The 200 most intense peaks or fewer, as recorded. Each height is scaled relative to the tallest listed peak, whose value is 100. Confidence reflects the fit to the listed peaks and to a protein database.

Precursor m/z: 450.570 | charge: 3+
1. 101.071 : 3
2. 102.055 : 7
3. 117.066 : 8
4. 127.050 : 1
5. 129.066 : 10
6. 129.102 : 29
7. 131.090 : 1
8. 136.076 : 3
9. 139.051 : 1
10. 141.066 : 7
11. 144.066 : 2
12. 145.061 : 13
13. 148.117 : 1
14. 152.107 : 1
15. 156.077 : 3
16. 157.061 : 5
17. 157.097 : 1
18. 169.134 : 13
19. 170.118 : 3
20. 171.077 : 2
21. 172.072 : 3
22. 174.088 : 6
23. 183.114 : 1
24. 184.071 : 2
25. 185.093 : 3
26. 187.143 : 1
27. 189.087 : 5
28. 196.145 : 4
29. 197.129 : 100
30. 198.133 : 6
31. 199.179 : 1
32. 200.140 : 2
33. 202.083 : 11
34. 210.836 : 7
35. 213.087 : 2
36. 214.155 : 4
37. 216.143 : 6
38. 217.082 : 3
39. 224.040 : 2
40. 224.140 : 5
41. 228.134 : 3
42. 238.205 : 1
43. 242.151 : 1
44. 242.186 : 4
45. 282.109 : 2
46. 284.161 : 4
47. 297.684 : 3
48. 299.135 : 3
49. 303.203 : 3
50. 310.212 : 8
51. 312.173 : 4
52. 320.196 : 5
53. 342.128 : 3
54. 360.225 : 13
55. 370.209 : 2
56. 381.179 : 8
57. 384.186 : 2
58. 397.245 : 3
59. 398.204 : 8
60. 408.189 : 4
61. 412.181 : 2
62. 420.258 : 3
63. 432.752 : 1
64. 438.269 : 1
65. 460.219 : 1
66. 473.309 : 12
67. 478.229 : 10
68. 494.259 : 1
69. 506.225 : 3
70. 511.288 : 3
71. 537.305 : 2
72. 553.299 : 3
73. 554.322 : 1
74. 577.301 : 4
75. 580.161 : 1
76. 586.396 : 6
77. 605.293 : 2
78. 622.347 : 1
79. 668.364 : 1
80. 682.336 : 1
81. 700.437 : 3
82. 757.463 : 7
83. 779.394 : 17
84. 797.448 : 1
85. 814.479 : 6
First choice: QLLTDPDEYKK
Probability correct: 0.90
Not ruled out: none
Mods: none; Elemental formula: C60H96N14O21; Monoisotopic mass: 1348.6874 Da; Matched intensity: 18%; Backbone bonds with an ion: 5 of 10; Source protein: UDP-N-acetylglucosamine 2-epimerase (mnaA, P39131); Location: 332-342; Observed mass: 1348.688 Da; Residues whose order the peaks leave open: Q1-L2, L3-D5, Y9-K11
Annotation: 101.071 a1 | 102.055 immonium E | 129.102 y1-H2O | 136.076 immonium Y | 214.155 a2 | 224.140 b2-H2O | 242.151 b2 | 284.161 y4^2 | 420.258 y3-H2O | 438.269 y3 | 553.299 b5-H2O | 668.364 b6 | 682.336 y5 | 779.394 y6

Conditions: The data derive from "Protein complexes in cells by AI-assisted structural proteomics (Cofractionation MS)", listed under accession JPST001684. The analysed material came from Bacillus subtilis subsp. subtilis str. 168. Sample conditions: strain: 168. For digestion, trypsin was used. Note that the instrument was Q Exactive.